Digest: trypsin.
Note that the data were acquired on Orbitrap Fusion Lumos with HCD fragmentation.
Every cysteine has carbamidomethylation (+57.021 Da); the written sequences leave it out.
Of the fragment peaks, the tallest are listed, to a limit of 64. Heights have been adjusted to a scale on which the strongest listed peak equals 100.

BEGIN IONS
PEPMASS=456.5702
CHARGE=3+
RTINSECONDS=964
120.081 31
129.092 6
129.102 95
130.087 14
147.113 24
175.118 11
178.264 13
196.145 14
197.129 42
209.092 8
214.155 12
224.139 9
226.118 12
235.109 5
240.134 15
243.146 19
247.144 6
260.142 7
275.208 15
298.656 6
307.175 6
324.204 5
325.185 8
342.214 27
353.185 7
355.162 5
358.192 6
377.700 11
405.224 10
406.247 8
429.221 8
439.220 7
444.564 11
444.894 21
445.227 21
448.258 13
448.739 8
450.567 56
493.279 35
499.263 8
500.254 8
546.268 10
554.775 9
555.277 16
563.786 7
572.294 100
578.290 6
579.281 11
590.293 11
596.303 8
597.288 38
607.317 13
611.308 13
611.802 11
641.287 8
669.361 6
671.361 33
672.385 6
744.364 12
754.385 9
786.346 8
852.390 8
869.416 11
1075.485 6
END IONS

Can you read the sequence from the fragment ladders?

The neutral mass of the precursor (m/z 456.5702, 3+) is 1366.689 Da.

The y series is read from the C-terminus and starts from water plus a proton (19.018):
y1 147.113: +128.095 = K
y2 275.208: +128.095 = K
y3 406.247: +131.039 = M
y4 493.279: +87.032 = S
y5 607.317: +114.038 = N
y6 754.385: +147.068 = F
y7 869.416: +115.031 = D
Mass difference, last y ion to MH+: 498.28 = a gap that this step does not resolve

These singly charged ions give only part of the sequence: [gap 498.28]DFNSMKK.

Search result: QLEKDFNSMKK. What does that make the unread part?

The gap of 498.28 is QLEK, calculated 498.280.
The whole peptide comes to 1366.691 Da, against 1366.689 measured.

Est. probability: 0.99
Annotated peaks:
147.113,y1
275.208,y2
406.247,y3
493.279,y4
247.144,y4++
607.317,y5
754.385,y6
377.700,y6++
869.416,y7
499.263,y8++
563.786,y9++
611.308,b10++
129.102,y1-H2O
130.087,y1-NH3
590.293,y5-NH3
852.390,y7-NH3
554.775,y9-H2O++
555.277,y9-NH3++
611.802,y10-NH3++
224.139,b2-H2O
353.185,b3-H2O
596.303,b5-H2O
597.288,b5-NH3
298.656,b5-H2O++
744.364,b6-NH3
1075.485,b9-H2O
214.155,a2
450.567,parent-H2O+++
260.142,int MK
120.081,immonium F